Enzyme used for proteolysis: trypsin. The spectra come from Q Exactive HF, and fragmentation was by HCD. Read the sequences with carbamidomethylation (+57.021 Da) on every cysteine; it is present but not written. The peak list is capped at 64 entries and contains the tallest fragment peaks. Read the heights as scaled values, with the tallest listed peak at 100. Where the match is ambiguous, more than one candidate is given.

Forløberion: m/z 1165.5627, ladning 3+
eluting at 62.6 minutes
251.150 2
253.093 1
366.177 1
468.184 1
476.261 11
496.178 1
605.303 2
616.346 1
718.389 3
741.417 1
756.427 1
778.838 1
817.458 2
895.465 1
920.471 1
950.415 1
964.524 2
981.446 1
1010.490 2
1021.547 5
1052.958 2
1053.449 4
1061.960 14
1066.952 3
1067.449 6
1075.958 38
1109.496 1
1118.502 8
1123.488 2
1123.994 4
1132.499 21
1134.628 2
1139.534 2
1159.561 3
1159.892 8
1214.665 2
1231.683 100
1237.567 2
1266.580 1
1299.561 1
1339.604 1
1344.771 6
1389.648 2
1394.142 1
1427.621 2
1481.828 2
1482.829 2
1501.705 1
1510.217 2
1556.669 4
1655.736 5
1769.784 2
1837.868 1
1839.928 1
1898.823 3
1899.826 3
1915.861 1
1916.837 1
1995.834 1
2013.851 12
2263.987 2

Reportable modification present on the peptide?
No.

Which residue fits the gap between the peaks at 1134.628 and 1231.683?
A difference of 97.055 is observed; it matches proline (P), residue mass 97.053.

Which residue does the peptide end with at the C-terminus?
Arginine, R.

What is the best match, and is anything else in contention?
ETFFLTRDECQEVNEDHIPLGFVLEPFGR 99%

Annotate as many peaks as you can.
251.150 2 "internal HI"
253.093 1 "internal DH"
366.177 1 "internal DHI"
468.184 1 "none"
476.261 11 "y4"
496.178 1 "internal NEDH"
605.303 2 "y5"
616.346 1 "y11++"
718.389 3 "y6"
741.417 1 "y13++"
756.427 1 "none"
778.838 1 "b12++"
817.458 2 "y7"
895.465 1 "b7"
920.471 1 "y16++"
950.415 1 "none"
964.524 2 "y8"
981.446 1 "none"
1010.490 2 "b8"
1021.547 5 "y9"
1052.958 2 "none"
1053.449 4 "none"
1061.960 14 "none"
1066.952 3 "b17-H2O++"
1067.449 6 "b17-NH3++"
1075.958 38 "b17++"
1109.496 1 "none"
1118.502 8 "none"
1123.488 2 "b18-H2O++"
1123.994 4 "b18-NH3++"
1132.499 21 "b18++"
1134.628 2 "y10"
1139.534 2 "b9"
1159.561 3 "parent-H2O+++"
1159.892 8 "parent-NH3+++"
1214.665 2 "y11-NH3"
1231.683 100 "y11"
1237.567 2 "b20++"
1266.580 1 "none"
1299.561 1 "b10"
1339.604 1 "b22++"
1344.771 6 "y12"
1389.648 2 "none"
1394.142 1 "none"
1427.621 2 "b11"
1481.828 2 "y13"
1482.829 2 "y13 isotope"
1501.705 1 "b25-NH3++"
1510.217 2 "b25++"
1556.669 4 "b12"
1655.736 5 "b13"
1769.784 2 "b14"
1837.868 1 "none"
1839.928 1 "y16"
1898.823 3 "b15"
1899.826 3 "b15 isotope"
1915.861 1 "none"
1916.837 1 "none"
1995.834 1 "b16-H2O"
2013.851 12 "b16"
2263.987 2 "b18"

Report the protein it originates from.
mannose-1-phosphate guanylyltransferase (manC2, Q0K7P0), residues 61 to 89.

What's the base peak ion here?
Ion: y11. m/z: 1231.683. Corresponds to the last 11 residues (PLGFVLEPFGR), charge 1+.

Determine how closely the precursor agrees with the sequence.
With a calculated m/z of 1165.5610, the error comes to +1.4 ppm.

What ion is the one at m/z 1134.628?
The ion y10 accounts for m/z 1134.628: the last 10 residues (LGFVLEPFGR), charge 1+.